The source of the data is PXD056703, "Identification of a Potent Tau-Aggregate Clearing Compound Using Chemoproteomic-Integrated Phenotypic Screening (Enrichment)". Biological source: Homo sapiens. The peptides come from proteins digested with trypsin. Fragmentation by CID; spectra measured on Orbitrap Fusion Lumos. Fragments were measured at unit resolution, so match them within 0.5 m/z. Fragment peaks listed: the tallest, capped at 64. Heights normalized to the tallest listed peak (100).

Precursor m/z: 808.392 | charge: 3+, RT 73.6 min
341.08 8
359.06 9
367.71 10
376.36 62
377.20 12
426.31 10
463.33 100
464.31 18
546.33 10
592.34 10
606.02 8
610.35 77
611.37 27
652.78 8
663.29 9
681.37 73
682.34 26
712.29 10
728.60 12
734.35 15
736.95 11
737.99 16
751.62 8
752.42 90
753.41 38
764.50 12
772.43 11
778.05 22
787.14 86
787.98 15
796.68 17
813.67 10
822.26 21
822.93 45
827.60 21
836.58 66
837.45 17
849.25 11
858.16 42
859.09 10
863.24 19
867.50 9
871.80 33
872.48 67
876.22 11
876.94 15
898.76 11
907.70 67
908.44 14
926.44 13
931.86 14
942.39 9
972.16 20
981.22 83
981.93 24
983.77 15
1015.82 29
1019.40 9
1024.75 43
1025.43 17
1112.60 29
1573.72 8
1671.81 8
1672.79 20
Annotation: 341.08 = y4++, 376.36 = y1, 377.20 = y1 M+1, 426.31 = y6++, 463.33 = y2, 464.31 = y2 M+1, 592.34 = y3-H2O, 610.35 = y3, 611.37 = y3 M+1, 652.78 = y10++, 663.29 = y4-H2O, 681.37 = y4, 682.34 = y4 M+1, 734.35 = y5-H2O, 751.62 = b14++, 752.42 = y5, 753.41 = y5 M+1, 778.05 = b15-H2O++, 787.14 = b15++, 827.60 = b16-H2O++, 836.58 = b16++, 867.50 = y14-H2O++, 871.80 = b17++, 907.70 = b18++, 926.44 = y15++, 972.16 = b19-H2O++, 981.22 = b19++, 983.77 = y16++, 1019.40 = b10 or y17++, 1024.75 = b20++, 1671.81 = b16
Peptide: VTGEADVEFATHEDAVAAM[Oxidation]SK[TMT6plex]
ID confidence: 0.99
Competing matches: none
Molecular formula: C100[13C]4H164N25[15N]O38S
Calculated mass: 2422.1525 Da
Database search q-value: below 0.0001
From protein: Heterogeneous nuclear ribonucleoprotein H (HNRNPH1, P31943)
Observed mass: 2422.154 Da
Order taken from the database: V1-A5, V7-T11, H12-D14